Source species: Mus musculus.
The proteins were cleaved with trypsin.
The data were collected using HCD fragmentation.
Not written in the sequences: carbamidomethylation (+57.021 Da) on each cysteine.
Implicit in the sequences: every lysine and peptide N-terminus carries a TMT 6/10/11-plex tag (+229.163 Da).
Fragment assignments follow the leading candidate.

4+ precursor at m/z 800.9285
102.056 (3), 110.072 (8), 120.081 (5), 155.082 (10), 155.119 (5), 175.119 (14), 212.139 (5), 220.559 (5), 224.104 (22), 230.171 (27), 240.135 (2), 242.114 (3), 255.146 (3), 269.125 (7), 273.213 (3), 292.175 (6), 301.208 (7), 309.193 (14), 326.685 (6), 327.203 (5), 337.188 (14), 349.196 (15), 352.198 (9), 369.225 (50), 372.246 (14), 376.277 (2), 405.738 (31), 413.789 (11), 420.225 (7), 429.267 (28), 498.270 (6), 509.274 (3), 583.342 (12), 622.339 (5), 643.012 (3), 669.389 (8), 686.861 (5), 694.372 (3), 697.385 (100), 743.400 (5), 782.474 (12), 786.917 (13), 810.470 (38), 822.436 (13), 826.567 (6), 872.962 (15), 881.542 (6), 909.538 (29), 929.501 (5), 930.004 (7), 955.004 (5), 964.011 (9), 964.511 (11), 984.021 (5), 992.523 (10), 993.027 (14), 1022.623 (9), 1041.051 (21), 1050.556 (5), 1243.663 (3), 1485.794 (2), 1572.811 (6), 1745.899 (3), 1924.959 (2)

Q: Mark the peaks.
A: 175.119 = y1 | 369.225 = y3 | 498.270 = y4 | 1243.663 = y8 | 622.339 = y8(2+) | 686.861 = y9(2+) | 1485.794 = y10 | 743.400 = y10(2+) | 786.917 = y11(2+) | 822.436 = y12(2+) | 872.962 = y13(2+) | 929.501 = y14(2+) | 301.208 = b1 | 372.246 = b2 | 429.267 = b3 | 583.342 = b5 | 697.385 = b6 | 810.470 = b7 | 909.538 = b8 | 1022.623 = b9 | 255.146 = y2-NH3 | 352.198 = y3-NH3 | 964.011 = y15-H3PO4(2+) | 992.523 = y16-H3PO4(2+) | 1041.051 = y17-H3PO4(2+) | 273.213 = a1 | 669.389 = a6 | 782.474 = a7 | 881.542 = a8 | 155.082 = int. GP | 269.125 = int. PGN | 327.203 = int. NLV | 102.056 = Imm-E | 230.171 = cleaved tag | 930.004 = y14(2+) isotope | 964.511 = y15-H3PO4(2+) isotope | 993.027 = y16-H3PO4(2+) isotope

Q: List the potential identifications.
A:
1. AAGPGNLVLPGS(ph)LTASLECVKEEPPR, probability 0.99

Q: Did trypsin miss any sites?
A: Total missed: 1 (after K21).

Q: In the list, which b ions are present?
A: b1, b2, b3, b5, b6, b7, b8 and b9.

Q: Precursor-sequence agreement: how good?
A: With a calculated m/z of 800.9252, the error comes to +4.1 ppm.